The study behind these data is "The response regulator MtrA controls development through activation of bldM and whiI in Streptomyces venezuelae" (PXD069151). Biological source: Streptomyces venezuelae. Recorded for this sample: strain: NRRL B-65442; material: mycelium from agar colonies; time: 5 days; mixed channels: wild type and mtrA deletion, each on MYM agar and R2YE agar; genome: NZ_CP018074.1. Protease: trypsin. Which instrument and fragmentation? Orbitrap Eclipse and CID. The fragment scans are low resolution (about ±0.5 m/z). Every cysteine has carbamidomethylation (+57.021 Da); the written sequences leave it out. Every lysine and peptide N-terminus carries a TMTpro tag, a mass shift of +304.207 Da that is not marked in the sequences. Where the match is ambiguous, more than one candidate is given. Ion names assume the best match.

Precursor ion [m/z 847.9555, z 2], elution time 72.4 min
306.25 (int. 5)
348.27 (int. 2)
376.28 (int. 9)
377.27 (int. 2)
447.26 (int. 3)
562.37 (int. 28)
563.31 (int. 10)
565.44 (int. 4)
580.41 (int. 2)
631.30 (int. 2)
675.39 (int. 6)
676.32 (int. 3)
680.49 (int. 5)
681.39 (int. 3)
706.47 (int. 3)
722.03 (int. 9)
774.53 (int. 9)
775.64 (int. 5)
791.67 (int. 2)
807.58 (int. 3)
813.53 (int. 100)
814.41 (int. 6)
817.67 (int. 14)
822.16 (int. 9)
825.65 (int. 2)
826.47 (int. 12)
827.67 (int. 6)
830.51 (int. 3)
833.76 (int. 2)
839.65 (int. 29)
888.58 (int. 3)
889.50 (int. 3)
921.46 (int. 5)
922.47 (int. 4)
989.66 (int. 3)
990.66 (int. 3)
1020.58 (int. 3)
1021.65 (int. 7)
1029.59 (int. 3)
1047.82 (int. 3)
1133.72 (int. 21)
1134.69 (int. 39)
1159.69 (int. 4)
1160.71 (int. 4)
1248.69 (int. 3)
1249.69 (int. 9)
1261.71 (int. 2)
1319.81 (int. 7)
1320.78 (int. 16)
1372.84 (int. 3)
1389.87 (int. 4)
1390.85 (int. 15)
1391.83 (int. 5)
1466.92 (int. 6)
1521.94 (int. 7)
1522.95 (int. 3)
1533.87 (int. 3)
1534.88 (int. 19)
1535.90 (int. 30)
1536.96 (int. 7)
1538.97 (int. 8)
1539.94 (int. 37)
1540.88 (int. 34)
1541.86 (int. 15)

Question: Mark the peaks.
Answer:
562.37	b3
1133.72	y10
563.31	b3 isotope
376.28	b1
774.53	b5
1319.81	y12
675.39	b4
306.25	y2
921.46	y8
775.64	b5 isotope
1389.87	b11
1159.69	b9
1020.58	y9
447.26	b2
888.58	b6
1248.69	y11
706.47	y6
676.32	b4 isotope
989.66	b7
1029.59	b8-NH3
1372.84	b11-NH3
807.58	y7
348.27	a1
377.27	b1 isotope
631.30	y5-H2O

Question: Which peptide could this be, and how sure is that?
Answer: AADLVNTGLTEMR
Estimated probability: 99%